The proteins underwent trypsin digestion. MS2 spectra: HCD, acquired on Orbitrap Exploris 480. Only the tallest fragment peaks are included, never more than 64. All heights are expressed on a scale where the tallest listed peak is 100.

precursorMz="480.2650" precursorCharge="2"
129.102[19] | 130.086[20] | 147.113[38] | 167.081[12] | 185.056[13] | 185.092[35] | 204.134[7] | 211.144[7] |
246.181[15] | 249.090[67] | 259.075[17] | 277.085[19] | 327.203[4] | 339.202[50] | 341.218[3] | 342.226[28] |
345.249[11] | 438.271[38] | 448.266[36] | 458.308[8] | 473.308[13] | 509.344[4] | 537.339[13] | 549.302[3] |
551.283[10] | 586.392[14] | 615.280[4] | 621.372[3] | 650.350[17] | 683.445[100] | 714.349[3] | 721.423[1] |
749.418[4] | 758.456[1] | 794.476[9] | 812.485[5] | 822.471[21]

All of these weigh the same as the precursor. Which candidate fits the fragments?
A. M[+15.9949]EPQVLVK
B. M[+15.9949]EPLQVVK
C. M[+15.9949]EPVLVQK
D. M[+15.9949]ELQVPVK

It's B: M[+15.9949]EPLQVVK. Looking at matched b and y ions, we get 8 for A, 11 for B, 6 for C and 7 for D.

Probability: 0.99
Fragment annotation:
- y6, 683.445
- a2, 249.090
- internal PLQ, 339.202
- internal PLQV, 438.271
- y1, 147.113
- precursor-64(2+), 448.266
- y6(2+), 342.226
- y1-17, 130.086
- y1-18, 129.102
- b2, 277.085
- b2-18, 259.075
- b6-64, 650.350
- y2, 246.181
- y5, 586.392
- y4, 473.308
- internal PLQVV, 537.339
- y3, 345.249
- b5-64, 551.283
- y7-18, 794.476
- internal PL, 211.144
- y7, 812.485
- internal QVV, 327.203
- b7-64, 749.418
- b5, 615.280
- internal LQV, 341.218
- b6, 714.349